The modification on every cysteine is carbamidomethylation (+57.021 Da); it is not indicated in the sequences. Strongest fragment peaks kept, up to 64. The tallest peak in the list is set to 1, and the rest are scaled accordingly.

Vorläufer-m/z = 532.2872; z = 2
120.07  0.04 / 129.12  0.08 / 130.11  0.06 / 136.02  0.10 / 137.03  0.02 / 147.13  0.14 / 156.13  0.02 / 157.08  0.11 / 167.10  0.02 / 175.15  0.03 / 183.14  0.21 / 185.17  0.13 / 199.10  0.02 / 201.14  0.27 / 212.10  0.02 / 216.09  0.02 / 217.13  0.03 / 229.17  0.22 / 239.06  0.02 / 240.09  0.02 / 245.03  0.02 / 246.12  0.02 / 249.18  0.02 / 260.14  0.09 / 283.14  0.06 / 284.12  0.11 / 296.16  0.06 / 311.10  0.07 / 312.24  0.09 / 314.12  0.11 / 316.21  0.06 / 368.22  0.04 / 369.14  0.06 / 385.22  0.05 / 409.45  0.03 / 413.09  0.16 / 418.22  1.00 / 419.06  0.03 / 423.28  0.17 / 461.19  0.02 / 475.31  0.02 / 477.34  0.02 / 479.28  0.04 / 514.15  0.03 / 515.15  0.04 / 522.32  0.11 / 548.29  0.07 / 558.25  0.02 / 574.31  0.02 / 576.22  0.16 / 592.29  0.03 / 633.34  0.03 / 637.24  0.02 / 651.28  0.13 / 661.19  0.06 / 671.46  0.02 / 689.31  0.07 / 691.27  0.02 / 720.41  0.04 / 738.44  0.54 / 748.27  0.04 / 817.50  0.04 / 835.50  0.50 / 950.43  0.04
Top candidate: LDPSEVYLK (0.99)
Modifications: none
Formula: C49H78N10O16
Calculated mass: 1062.5597 Da
Share of listed intensity explained: 62%
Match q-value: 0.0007
Neutral mass: 1062.560 Da
Residues the ladder does not order: none
Assigned peaks: 147.13 (y(1) +K) | 260.14 (y(2) +L) | 423.28 (y(3) +Y) | 522.32 (y(4) +V) | 651.28 (y(5) +E) | 738.44 (y(6) +S) | 835.50 (y(7) +P) | 418.22 (y(7)(2+)) | 950.43 (y(8) +D) | 229.17 (b(2) +LD) | 413.09 (b(4) +PS) | 129.12 (y(1)-18) | 633.34 (y(5)-18) | 720.41 (y(6)-18) | 817.50 (y(7)-18) | 201.14 (a(2)) | 385.22 (a(4)) | 136.02 (Y immonium)

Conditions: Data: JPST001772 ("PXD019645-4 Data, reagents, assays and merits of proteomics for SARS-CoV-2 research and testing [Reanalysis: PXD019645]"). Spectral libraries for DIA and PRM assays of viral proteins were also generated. Digested with trypsin. Spectra from Orbitrap Fusion Lumos. MS2 resolution: low (0.5 m/z tolerance).